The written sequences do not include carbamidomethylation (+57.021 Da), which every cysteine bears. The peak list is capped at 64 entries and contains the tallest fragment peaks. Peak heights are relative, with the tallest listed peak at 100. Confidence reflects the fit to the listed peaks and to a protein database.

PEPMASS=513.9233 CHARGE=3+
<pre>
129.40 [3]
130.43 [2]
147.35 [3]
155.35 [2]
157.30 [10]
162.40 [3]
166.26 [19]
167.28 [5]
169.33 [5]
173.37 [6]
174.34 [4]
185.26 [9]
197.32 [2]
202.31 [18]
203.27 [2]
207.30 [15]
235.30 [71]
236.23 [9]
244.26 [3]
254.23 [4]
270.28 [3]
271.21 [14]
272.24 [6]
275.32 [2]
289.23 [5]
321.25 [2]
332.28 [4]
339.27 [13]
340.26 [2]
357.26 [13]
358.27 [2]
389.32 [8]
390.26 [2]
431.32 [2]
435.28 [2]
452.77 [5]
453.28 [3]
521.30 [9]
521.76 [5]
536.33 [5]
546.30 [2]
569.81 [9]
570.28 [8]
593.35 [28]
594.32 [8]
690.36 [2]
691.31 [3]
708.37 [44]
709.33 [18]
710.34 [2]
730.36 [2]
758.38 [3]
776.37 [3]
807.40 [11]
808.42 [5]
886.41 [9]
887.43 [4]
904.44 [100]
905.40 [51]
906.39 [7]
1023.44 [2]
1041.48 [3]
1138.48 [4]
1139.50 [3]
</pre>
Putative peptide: SNSIPHPVN(+0.98)GFGGGAK
Est. probability: 0.98
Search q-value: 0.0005; Protein's organism: Trichodesmium erythraeum; Neutral mass: 1538.748 Da; Order taken from the database: S1-S3, G14-K16
Fragment ions:
<pre>
129.40 [3] "?"
130.43 [2] "?"
147.35 [3] "?"
155.35 [2] "?"
157.30 [10] "?"
162.40 [3] "?"
166.26 [19] "?"
167.28 [5] "?"
169.33 [5] "?"
173.37 [6] "?"
174.34 [4] "?"
185.26 [9] "?"
197.32 [2] "?"
202.31 [18] "?"
203.27 [2] "?"
207.30 [15] "?"
235.30 [71] "?"
236.23 [9] "?"
244.26 [3] "?"
254.23 [4] "?"
270.28 [3] "?"
271.21 [14] "b3-H2O"
272.24 [6] "?"
275.32 [2] "y3"
289.23 [5] "b3"
321.25 [2] "?"
332.28 [4] "y4"
339.27 [13] "?"
340.26 [2] "?"
357.26 [13] "?"
358.27 [2] "?"
389.32 [8] "y5"
390.26 [2] "y5 M+1"
431.32 [2] "?"
435.28 [2] "?"
452.77 [5] "y10 2+"
453.28 [3] "?"
521.30 [9] "y11 2+"
521.76 [5] "?"
536.33 [5] "y6"
546.30 [2] "?"
569.81 [9] "y12 2+"
570.28 [8] "?"
593.35 [28] "y7"
594.32 [8] "y7 M+1"
690.36 [2] "?"
691.31 [3] "y8-NH3"
708.37 [44] "y8"
709.33 [18] "y8 M+1"
710.34 [2] "?"
730.36 [2] "?"
758.38 [3] "?"
776.37 [3] "?"
807.40 [11] "y9"
808.42 [5] "y9 M+1"
886.41 [9] "?"
887.43 [4] "?"
904.44 [100] "y10"
905.40 [51] "y10 M+1"
906.39 [7] "?"
1023.44 [2] "?"
1041.48 [3] "y11"
1138.48 [4] "?"
1139.50 [3] "?"
</pre>

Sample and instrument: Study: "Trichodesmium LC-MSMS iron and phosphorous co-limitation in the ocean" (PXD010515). Organism(s): Trichodesmium erythraeum IMS101. Enzyme: trypsin. Analysis was carried out on Orbitrap Fusion. Fragment tolerance: 0.5 m/z.